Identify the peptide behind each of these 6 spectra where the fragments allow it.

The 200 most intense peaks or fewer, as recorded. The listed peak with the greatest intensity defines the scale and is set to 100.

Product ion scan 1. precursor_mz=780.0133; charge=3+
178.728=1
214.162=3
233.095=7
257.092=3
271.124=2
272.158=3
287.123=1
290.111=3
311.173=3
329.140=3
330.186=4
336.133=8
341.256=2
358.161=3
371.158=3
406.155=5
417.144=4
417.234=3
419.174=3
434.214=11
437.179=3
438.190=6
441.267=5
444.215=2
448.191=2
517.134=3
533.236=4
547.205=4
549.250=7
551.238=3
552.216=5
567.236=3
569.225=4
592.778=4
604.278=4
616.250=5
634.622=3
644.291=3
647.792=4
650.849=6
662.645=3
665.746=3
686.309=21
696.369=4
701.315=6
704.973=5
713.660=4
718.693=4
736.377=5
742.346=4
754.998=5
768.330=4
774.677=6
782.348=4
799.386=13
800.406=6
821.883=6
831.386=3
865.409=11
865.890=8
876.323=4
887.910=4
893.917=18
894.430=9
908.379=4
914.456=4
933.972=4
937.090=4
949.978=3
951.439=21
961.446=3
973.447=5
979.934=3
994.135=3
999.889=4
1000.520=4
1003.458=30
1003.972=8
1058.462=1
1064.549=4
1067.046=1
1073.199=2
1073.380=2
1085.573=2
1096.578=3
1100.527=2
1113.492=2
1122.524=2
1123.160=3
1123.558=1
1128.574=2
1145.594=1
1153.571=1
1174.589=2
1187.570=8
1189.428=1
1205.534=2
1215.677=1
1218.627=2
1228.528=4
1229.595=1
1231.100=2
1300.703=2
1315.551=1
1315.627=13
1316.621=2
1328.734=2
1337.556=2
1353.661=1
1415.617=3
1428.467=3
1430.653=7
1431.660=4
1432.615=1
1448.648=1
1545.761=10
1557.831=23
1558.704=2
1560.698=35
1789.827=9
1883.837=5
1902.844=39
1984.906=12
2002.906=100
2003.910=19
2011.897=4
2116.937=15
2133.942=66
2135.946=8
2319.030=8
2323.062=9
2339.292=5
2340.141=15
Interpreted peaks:
* 434.214 = y3
* 549.250 = y4
* 686.309 = y5
* 799.386 = y6
* 1315.627 = y10
* 1430.653 = y11
* 865.409 = y14++
* 893.917 = y15++
* 951.439 = y16++
* 2002.906 = y17
* 2133.942 = y18
* 336.133 = b3
* 437.179 = b4
* 552.216 = b5
* 908.379 = b9
* 1789.827 = b16
* 782.348 = y6-NH3
* 1883.837 = y16-H2O
* 1984.906 = y17-H2O
* 2116.937 = y18-NH3
* 1058.462 = y18-H2O++
* 419.174 = b4-H2O
* 233.095 = internal-MT
* 341.256 = internal-KVI
* 358.161 = internal-IDE
* 1316.621 = y10 13C
* 1431.660 = y11 13C
* 2003.910 = y17 13C
Proposed peptides:
* GFMTN(+0.98)GADIDEC(+57.02)KVIHDVC(+57.02)R, probability 99%
Bonds covered: 11 of 19
Protein: Fibrillin-1 (FBN1, P35555)
Residues: 2395-2414

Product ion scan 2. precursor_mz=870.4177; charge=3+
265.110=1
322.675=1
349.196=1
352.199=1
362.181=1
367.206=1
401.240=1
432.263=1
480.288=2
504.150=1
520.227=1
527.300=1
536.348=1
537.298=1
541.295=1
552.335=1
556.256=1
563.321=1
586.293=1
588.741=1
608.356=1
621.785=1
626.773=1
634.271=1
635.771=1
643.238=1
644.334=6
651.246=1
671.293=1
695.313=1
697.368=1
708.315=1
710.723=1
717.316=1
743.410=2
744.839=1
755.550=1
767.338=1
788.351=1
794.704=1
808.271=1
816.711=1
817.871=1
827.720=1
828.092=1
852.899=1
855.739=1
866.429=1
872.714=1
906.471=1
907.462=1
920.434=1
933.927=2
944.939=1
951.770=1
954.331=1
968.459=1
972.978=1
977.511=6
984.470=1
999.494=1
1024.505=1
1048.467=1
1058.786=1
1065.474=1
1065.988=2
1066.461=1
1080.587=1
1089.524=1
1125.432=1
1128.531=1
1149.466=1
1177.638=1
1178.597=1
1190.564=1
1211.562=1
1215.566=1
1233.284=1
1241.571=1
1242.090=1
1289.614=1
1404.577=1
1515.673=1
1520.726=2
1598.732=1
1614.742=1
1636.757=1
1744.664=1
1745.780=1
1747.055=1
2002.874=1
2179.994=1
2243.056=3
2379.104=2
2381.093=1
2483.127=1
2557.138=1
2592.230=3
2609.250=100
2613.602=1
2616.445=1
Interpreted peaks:
* 432.263 = y4
* 644.334 = y6
* 322.675 = y6++
* 743.410 = y7
* 906.471 = y8
* 977.511 = y9
* 1177.638 = y11
* 1065.474 = y19++
* 2243.056 = y20
* 1190.564 = y21++
* 827.720 = y22+++
* 367.206 = b3
* 480.288 = b4
* 608.356 = b5
* 556.256 = b9++
* 767.338 = b13++
* 933.927 = b16++
* 349.196 = b3-H2O
* 626.773 = b11-NH3++
* 708.315 = b12-NH3++
* 1515.673 = b13-H2O
* 1614.742 = b14-H2O
* 2609.250 = parent
Proposed peptides:
* KTHIQDNHDGTYTVAYVPDVTGR with a sodium ion in place of a proton (+21.982 Da); the site is not settled, probability 40%
* anything else, probability 60%

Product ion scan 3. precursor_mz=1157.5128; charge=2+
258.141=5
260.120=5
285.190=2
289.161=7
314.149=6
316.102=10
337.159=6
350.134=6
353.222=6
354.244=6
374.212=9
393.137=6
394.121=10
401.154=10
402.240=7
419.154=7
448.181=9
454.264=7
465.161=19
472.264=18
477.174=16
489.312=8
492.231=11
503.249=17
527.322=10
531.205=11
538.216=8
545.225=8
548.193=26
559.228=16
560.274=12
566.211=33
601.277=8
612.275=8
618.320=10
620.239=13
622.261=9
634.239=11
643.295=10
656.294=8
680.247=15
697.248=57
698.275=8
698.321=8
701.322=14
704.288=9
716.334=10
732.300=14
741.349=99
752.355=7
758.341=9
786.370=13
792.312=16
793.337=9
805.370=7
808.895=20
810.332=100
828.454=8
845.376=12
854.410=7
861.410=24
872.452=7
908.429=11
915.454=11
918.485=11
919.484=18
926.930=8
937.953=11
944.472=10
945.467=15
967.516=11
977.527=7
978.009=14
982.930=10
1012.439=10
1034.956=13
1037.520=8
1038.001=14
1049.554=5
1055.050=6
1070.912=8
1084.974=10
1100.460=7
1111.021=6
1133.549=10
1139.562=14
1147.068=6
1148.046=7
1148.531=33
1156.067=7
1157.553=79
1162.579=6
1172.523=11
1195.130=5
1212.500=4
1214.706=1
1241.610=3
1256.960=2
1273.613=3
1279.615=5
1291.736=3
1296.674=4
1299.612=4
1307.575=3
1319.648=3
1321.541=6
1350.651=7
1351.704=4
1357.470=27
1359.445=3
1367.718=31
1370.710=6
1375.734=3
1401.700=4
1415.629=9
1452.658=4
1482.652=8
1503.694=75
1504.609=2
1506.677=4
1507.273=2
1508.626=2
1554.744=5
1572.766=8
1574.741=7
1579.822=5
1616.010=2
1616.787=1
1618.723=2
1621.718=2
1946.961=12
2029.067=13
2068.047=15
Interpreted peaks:
* 289.161 = y2
* 402.240 = y3
* 618.320 = y5
* 861.410 = y7
* 1503.694 = y13
* 752.355 = y13++
* 1616.787 = y14
* 808.895 = y14++
* 394.121 = b3
* 465.161 = b4
* 566.211 = b5
* 697.248 = b6
* 810.332 = b7
* 1273.613 = y11-H2O
* 548.193 = b5-H2O
* 792.312 = b7-H2O
* 1321.541 = b12-H2O
* 538.216 = a5
* 350.134 = internal-DYA
* 643.295 = internal-PDSTEI
Proposed peptides:
* N(+0.98)DYATMLPDSTEIDQDTINR via the M+1 peak, probability 65%
* anything else, probability 35%

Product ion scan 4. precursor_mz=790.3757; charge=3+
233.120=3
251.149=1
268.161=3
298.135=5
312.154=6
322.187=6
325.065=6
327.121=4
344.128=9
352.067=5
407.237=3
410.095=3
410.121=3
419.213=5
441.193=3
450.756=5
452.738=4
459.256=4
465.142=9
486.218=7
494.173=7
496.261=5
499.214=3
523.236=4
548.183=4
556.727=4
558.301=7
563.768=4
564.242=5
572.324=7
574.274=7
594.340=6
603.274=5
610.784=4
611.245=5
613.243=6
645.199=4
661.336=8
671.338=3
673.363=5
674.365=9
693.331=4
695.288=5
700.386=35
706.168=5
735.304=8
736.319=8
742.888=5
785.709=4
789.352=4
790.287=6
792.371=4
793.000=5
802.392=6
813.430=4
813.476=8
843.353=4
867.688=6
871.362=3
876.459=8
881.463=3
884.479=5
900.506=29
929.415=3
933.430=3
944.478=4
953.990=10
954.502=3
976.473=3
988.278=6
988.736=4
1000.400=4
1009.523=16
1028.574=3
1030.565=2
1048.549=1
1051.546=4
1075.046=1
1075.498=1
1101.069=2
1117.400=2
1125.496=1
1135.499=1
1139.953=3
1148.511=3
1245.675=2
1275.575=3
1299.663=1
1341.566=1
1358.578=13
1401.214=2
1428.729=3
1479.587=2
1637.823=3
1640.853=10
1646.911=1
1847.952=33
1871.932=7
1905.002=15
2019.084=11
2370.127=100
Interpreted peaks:
* 322.187 = y2
* 572.324 = y4
* 700.386 = y5
* 813.476 = y6
* 407.237 = y6++
* 900.506 = y7
* 450.756 = y7++
* 1028.574 = y8
* 558.301 = y9++
* 1637.823 = y13
* 1847.952 = y15
* 1905.002 = y16
* 1009.523 = y17++
* 352.067 = b2
* 465.142 = b3
* 499.214 = b8++
* 1125.496 = b9
* 1341.566 = b11
* 735.304 = b12++
* 944.478 = y16-NH3++
Proposed peptides:
* C(+119.00)ELGPLHQQESQSLQLHFR, probability 90%
Bonds covered: 13 of 18
Protein: Integrin alpha-5 (ITGA5, P08648)
Residues: 921-939

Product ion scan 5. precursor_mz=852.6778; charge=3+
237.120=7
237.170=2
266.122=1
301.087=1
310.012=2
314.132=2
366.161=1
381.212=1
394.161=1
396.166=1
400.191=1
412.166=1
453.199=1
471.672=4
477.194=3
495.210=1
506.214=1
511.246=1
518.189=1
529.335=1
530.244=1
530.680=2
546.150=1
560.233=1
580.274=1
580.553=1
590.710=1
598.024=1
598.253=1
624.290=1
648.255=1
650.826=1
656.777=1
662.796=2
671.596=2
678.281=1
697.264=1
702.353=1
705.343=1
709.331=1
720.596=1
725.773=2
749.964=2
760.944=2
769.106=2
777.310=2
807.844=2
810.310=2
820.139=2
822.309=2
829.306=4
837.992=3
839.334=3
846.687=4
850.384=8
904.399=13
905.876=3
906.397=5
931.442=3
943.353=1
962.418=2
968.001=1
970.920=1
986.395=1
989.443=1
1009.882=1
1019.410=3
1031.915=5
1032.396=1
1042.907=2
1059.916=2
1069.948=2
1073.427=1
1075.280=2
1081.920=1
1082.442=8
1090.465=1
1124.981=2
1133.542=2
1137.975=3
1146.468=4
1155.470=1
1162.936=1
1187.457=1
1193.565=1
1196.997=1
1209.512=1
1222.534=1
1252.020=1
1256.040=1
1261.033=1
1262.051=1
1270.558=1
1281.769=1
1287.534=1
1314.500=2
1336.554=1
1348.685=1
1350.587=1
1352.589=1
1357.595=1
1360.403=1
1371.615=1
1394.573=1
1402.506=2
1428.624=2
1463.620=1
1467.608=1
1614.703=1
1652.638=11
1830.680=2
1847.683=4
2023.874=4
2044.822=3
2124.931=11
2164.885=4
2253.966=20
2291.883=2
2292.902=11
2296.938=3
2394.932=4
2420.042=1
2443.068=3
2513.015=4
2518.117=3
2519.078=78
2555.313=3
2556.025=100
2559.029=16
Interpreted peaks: no ion series assigned
Proposed peptides: no reliable match

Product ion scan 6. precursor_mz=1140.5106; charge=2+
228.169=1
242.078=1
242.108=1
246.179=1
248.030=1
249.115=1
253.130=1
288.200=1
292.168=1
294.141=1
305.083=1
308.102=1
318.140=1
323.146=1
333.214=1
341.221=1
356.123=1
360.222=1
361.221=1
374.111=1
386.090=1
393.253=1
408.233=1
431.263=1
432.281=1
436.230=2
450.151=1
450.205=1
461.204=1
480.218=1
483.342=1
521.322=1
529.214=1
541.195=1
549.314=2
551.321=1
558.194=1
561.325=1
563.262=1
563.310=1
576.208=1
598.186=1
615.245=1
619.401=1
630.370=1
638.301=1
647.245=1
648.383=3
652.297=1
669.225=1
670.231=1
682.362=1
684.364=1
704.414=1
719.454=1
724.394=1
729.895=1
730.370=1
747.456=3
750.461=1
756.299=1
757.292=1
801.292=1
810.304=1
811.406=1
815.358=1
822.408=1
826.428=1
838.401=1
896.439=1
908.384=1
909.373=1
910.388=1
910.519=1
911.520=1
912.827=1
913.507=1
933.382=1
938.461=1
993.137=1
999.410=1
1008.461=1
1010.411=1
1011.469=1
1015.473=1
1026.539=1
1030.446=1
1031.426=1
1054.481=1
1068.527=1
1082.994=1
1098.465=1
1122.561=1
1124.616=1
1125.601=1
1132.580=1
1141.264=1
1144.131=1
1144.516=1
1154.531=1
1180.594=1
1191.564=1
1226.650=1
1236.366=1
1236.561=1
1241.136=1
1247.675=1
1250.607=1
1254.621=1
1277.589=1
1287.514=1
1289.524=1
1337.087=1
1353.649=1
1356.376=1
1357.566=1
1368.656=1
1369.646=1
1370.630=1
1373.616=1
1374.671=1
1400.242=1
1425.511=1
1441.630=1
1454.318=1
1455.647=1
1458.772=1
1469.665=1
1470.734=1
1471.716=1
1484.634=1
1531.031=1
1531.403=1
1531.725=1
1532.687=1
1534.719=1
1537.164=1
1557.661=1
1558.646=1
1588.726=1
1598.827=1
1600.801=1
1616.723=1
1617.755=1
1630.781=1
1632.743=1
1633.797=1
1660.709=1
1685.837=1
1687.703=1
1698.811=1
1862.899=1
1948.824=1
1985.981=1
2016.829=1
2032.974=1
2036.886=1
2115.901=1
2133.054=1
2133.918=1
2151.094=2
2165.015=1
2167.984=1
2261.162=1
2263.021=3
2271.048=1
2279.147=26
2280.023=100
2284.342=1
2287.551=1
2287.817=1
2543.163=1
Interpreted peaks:
* 246.179 = y2
* 333.214 = y3
* 432.281 = y4
* 561.325 = y5
* 724.394 = y6
* 896.439 = y8
* 1144.516 = y10
* 1470.734 = y13
* 1633.797 = y14
* 1054.481 = y19++
* 2165.015 = y20
* 1082.994 = y20++
* 576.208 = b6
* 647.245 = b7
* 810.304 = b8
* 909.373 = b9
* 1008.461 = b10
* 1287.514 = b12
* 1441.630 = b14
* 2133.918 = b20
* 228.169 = y2-H2O
* 1353.649 = y12-H2O
* 1616.723 = y14-NH3
* 242.078 = b3-H2O
* 558.194 = b6-H2O
* 2016.829 = b19-H2O
* 2115.901 = b20-H2O
* 2280.023 = parent
Proposed peptides:
* DGSC(+57.02)GVAYVVQEPGDYEVSVK, carrying a sodium ion in place of a proton (+21.982 Da) at an undetermined site, probability 40%
* anything else, probability 60%

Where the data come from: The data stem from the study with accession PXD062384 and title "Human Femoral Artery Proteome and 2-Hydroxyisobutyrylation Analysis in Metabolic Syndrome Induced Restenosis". The material is from Homo sapiens. Tissue ground in liquid nitrogen, lysed in Triton X-100 buffer with protease inhibitors, acetone precipitated, trypsin digested, reduced and alkylated, desalted on Strata X SPE; Khib peptide enrichment for the modification analysis; timsTOF Pro LC-MS/MS. Cleavage enzyme: trypsin. The instrument used was timsTOF Pro. Fragment peaks have been charge-reduced to 1+ wherever their charge could be determined.